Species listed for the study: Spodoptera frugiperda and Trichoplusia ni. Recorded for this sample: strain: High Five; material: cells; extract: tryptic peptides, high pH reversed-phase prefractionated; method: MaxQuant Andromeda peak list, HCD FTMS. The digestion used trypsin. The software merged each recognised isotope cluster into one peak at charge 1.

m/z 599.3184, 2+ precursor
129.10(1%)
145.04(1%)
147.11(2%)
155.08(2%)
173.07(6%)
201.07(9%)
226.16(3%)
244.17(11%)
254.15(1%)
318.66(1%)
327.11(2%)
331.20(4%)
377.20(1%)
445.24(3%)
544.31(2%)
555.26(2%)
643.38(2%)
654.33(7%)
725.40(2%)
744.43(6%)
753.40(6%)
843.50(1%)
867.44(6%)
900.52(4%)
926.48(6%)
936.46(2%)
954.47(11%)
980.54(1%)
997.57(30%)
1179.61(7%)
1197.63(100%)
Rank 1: not identified